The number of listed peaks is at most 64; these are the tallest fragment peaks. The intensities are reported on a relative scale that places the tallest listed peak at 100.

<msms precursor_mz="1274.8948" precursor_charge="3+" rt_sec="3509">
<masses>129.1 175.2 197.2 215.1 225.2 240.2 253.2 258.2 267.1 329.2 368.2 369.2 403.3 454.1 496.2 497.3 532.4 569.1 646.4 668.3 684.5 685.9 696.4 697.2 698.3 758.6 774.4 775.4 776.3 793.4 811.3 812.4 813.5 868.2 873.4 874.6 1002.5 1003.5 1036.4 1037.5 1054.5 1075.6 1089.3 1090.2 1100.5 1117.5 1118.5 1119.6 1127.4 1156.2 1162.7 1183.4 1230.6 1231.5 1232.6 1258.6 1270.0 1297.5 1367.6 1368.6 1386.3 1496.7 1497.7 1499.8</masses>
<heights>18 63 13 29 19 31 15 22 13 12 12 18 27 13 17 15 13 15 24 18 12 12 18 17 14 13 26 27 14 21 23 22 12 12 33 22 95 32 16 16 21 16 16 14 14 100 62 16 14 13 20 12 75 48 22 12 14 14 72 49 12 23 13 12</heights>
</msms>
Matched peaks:
mz,ion
1117.5,y9
1002.5,y8
1230.6,y10
1367.6,y11
175.2,y1
1118.5,y9+i
1368.6,y11+i
1231.5,y10+i
873.4,y7
1003.5,y8+i
215.1,a2
403.3,y3
775.4,y19³⁺
774.4,y6
646.4,y5
1496.7,y12
811.3,b7
874.6,y7+i
793.4,b7-H2O
1054.5,b10
225.2,b2-H2O
668.3,a6
696.4,b6
1036.4,b10-H2O
1100.5,y9-NH3
1270.0,y21²⁺
1127.4,y29³⁺
1297.5,b23²⁺
1497.7,y12+i
532.4,y4
868.2,b8
1183.4,b11
329.2,a3
684.5,y11²⁺
Ranked matches:
1. ELNSN[+0.9840]HDGADETSEKEQQEAIEHIDEVQNEIDR (prob. 0.50)
2. ELN[+0.9840]SNHDGADETSEKEQQEAIEHIDEVQNEIDR (prob. 0.45)
Positional isomers that this scan does not fully resolve.
Protein's organism: Homo sapiens
Precursor neutral mass: 3821.663 Da

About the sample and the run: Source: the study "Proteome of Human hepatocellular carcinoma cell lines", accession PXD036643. The sample was sourced from Homo sapiens. Proteolysis was carried out with trypsin. Mass spectrometer: Q Exactive HF. Fragmentation method: HCD. Low-resolution MS/MS; allow 0.5 m/z on fragment masses.